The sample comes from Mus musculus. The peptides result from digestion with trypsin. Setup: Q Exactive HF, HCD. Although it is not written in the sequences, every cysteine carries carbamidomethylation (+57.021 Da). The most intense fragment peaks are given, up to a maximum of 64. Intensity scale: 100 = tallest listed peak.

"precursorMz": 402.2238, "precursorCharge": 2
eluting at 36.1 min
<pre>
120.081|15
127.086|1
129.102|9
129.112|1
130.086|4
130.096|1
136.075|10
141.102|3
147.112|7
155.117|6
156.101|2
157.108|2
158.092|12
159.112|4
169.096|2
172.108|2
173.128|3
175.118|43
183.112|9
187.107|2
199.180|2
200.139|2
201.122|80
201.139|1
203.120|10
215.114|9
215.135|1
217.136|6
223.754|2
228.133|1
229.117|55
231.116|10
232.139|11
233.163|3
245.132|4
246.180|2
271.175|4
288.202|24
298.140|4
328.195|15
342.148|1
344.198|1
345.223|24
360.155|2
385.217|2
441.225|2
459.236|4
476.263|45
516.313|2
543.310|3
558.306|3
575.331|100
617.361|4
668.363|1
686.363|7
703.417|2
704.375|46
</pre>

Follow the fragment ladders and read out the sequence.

For precursor m/z 402.2238 and charge 2+: neutral mass 802.433 Da.

Here is the y series, read from the C-terminus and starting from water plus a proton (19.018):
y1 175.118: +156.100 = R
y2 232.139: +57.021 = G
y3 345.223: +113.084 = L/I
y4 476.263: +131.040 = M
y5 575.331: +99.068 = V
y6 704.375: +129.044 = E
From the last y ion up to MH+: 99.07 = V

The matching sequence is VEVMLGR, which has a calculated mass of 802.437 Da. The steps do not tell L from I, so the letters chosen there are not shown by the ladders.

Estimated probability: 99%
Identified fragments: 129.11 is imm. R, 157.11 is y1-H2O, 158.09 is y1-NH3, 175.12 is y1, 201.12 is a2, 203.12 is internal-VM-CO, 215.11 is y2-NH3, 217.14 is internal-ML-CO, 229.12 is b2, 231.12 is internal-VM, 232.14 is y2, 245.13 is internal-ML, 328.20 is y3-NH3, 342.15 is internal-EVM-H2O, 344.20 is internal-VML, 345.22 is y3, 360.16 is internal-EVM, 476.26 is y4, 558.31 is y5-NH3, 575.33 is y5, 686.36 is y6-H2O, 704.38 is y6